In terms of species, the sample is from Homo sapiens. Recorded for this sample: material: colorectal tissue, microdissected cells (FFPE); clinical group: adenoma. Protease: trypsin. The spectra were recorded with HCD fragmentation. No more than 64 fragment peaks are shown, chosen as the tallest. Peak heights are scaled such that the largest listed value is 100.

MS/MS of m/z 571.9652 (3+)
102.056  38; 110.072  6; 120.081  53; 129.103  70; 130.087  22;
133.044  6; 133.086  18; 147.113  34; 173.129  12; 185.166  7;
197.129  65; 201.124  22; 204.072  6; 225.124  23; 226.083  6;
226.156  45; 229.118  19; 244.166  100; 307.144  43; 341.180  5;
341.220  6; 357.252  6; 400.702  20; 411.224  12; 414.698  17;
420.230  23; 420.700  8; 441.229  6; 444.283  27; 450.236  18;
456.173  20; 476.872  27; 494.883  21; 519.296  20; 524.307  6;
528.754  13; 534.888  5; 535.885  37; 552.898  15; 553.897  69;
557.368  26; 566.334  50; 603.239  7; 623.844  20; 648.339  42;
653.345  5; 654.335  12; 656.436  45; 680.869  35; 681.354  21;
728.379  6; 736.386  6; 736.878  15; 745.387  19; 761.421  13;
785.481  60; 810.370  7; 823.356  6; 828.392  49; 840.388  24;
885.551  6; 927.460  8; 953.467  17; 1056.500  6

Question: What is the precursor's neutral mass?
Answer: In daltons, 1712.874, from (m/z − 1.00728) × 3.

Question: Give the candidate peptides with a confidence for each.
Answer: (pyro)-QLENDTRIIEVLC(cam)K
Confidence: strong

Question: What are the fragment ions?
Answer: immonium E = 102.056; y1-H2O = 129.103; y1-NH3 = 130.087; immonium C(cam) = 133.044; y1 = 147.113; a2 = 197.129; b2 = 225.124; y2 = 307.144; y3 = 420.230; b7^2+ = 420.700; y4 = 519.296; y9^2+ = 566.334; y10^2+ = 623.844; y5 = 648.339; y11^2+ = 680.869; y12-H2O^2+ = 736.386; y12-NH3^2+ = 736.878; y12^2+ = 745.387; y6 = 761.421; b7-NH3 = 823.356; b7 = 840.388; b8 = 953.467